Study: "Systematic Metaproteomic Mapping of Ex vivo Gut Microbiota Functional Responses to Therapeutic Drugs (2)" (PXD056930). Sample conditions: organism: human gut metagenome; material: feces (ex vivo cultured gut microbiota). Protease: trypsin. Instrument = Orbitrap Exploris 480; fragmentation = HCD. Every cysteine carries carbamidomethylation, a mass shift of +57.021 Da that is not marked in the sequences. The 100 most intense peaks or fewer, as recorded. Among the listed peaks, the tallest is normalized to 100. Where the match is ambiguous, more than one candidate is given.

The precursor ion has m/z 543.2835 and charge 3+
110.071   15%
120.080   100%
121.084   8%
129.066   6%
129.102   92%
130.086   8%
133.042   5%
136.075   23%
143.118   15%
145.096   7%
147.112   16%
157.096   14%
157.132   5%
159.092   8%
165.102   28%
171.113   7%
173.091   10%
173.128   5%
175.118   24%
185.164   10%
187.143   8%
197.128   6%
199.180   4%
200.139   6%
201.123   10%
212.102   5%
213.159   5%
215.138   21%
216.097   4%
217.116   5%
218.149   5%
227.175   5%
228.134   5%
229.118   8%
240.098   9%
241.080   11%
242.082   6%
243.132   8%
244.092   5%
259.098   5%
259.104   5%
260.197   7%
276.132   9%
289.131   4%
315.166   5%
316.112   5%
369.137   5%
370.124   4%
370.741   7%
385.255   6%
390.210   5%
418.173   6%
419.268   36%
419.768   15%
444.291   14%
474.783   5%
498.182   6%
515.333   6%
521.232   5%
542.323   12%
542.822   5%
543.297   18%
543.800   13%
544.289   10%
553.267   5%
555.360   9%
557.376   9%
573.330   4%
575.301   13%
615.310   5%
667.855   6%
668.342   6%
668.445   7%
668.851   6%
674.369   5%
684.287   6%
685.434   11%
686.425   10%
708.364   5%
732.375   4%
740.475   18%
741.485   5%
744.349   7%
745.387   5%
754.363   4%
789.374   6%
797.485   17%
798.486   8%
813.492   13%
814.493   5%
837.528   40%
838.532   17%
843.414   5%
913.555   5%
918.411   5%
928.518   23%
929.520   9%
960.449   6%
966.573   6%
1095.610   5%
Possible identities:
1) FQQEEEPPKNLLR, 99%
Molecular formula: C72H114N20O23
Calculated mass: 1626.8366 Da
Precursor mass error: -4.8 ppm
Share of listed intensity explained: 30%
Cleavages seen: 7 of 12
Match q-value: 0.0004
Order taken from the database: F1-Q2, Q3-E4, P8-K9, N10-L12
Peak identities: F immonium 120.080; F immonium 13C 121.084; y1+ 175.118; b2-NH3+ 259.104; b2+ 276.132; y6++ 370.741; y7++ 419.268; y7++ 13C 419.768; y8-H2O++ 474.783; y4+ 515.333; y11-H2O++ 667.855; y11-NH3++ 668.342; y12-NH3++ 732.375; y6+ 740.475; y6+ 13C 741.485; y7+ 837.528; y7+ 13C 838.532; y8+ 966.573; y9+ 1095.610